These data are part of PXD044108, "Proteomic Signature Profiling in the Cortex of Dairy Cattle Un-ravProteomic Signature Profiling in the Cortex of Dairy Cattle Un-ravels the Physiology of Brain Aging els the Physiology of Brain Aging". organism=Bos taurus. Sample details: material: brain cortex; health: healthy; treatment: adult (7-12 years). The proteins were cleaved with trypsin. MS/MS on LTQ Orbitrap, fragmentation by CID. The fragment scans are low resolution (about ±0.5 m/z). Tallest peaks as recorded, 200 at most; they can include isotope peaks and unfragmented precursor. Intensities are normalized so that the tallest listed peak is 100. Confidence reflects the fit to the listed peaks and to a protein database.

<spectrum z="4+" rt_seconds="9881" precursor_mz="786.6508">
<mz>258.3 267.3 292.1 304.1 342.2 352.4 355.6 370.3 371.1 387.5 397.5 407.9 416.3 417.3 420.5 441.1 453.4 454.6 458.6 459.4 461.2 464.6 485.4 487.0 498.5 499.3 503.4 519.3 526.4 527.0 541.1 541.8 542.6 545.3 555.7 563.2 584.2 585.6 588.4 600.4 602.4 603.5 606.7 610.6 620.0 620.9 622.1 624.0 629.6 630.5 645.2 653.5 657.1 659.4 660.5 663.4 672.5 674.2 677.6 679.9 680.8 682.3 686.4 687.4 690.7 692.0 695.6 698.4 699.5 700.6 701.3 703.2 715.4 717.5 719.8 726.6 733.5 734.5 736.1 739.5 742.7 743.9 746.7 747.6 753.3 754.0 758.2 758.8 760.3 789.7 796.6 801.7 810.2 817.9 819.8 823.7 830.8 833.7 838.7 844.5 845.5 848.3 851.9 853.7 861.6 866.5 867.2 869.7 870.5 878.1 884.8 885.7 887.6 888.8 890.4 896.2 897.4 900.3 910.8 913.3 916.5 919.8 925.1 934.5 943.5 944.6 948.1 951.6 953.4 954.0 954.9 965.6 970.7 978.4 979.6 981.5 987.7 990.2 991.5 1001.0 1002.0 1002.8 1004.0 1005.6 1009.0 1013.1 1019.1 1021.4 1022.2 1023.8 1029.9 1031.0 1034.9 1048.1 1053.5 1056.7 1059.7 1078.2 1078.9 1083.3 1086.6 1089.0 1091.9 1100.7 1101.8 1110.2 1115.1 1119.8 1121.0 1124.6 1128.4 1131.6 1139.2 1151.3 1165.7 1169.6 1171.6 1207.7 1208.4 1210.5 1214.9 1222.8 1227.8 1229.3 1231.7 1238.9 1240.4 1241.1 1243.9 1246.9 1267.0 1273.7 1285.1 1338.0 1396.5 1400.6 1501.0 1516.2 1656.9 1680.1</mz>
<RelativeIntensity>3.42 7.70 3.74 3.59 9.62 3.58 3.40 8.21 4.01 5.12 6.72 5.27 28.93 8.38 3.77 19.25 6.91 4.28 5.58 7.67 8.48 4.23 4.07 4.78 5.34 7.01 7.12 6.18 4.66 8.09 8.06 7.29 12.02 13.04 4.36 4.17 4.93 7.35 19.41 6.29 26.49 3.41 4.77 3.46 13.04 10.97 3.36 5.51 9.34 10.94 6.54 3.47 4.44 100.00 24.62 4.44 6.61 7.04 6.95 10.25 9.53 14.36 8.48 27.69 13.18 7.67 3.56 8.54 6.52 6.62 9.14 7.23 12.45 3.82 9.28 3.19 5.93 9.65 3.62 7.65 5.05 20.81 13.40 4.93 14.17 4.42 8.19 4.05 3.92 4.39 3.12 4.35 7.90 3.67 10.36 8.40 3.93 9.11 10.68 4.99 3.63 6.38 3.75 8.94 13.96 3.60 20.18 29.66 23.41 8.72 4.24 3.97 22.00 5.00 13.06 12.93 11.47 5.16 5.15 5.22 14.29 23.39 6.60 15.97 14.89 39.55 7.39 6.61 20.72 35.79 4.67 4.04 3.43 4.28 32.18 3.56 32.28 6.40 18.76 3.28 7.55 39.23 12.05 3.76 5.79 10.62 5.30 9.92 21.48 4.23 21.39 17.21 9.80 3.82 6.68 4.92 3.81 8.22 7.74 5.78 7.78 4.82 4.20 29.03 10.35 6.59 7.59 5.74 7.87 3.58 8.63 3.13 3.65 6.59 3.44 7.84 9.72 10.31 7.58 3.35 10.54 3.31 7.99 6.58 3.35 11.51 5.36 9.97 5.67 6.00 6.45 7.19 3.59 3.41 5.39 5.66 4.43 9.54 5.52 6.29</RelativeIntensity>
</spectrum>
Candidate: (ac)-MLTAEEKAAVTAFWSKVHVDEVGGEALGR - 99%
Modifications: acetylation on the N-terminus | Formula: C139H219N37O44S | Bond coverage: 16 of 28 | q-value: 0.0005
Interpreted peaks:
416.3: y4
545.3: y5
602.4: y6
659.4: y7
887.6: y9
1002.8: y10
1238.9: y12
620.0: y12++
943.5: y17++
1029.9: y19++
919.8: y26+++
459.4: b4
588.4: b5
717.5: b6
916.5: b8
987.7: b9
1086.6: b10
1022.2: b18++
370.3: b3-H2O
944.6: b17-H2O++
1013.1: b18-H2O++
953.4: y27+++ or b17++
417.3: y4 isotope
603.5: y6 isotope
660.5: y7 isotope
888.8: y9 isotope
1004.0: y10 isotope